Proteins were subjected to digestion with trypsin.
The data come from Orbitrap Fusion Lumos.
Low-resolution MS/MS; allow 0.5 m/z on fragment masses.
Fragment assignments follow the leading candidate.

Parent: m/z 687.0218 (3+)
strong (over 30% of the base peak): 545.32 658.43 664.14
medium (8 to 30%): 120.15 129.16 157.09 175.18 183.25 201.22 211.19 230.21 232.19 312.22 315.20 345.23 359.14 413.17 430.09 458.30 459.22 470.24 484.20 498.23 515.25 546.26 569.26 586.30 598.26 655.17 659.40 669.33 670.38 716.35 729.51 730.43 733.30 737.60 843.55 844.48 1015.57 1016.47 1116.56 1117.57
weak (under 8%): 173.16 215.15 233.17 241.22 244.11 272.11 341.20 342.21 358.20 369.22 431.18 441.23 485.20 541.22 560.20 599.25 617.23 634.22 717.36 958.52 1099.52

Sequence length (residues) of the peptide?
Residues: 20.

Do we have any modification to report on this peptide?
Modifications to report: none.

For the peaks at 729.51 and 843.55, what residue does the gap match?
The observed gap, 114.04, agrees with the residue mass of asparagine (N), 114.04.

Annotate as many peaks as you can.
| m/z | ion |
|---|---|
| 120.15 | F immonium |
| 129.16 | a2 |
| 157.09 | b2 |
| 173.16 | y3^2 |
| 175.18 | y1 |
| 215.15 | y2-17 |
| 232.19 | y2 |
| 244.11 | a3 |
| 272.11 | b3 |
| 345.23 | y3 |
| 358.20 | a4 |
| 369.22 | b4-17 |
| 441.23 | y4-17 |
| 458.30 | y4 |
| 498.23 | b5-17 |
| 515.25 | b5 |
| 545.32 | y5 |
| 546.26 | y5 M+1 |
| 569.26 | b6-17 |
| 586.30 | b6 |
| 658.43 | y6 |
| 659.40 | y6 M+1 |
| 664.14 | y13^2 |
| 716.35 | b7-17 |
| 717.36 | b7-17 M+1 |
| 729.51 | y7 |
| 730.43 | y7 M+1 |
| 733.30 | b7 |
| 737.60 | y14^2 |
| 843.55 | y8 |
| 844.48 | y8 M+1 |
| 958.52 | y9 |
| 1015.57 | y10 |
| 1016.47 | y10 M+1 |
| 1099.52 | y11-17 |
| 1116.56 | y11 |
| 1117.57 | y11 M+1 |

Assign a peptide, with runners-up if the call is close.
GVDNEAFPLTGDNALSLLGR [high]

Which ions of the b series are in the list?
b2, b3, b5, b6 and b7.

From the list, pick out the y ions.
y1, y2, y3, y4, y5, y6, y7, y8, y9, y10, y11, y13 and y14.

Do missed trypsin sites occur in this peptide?
None were missed.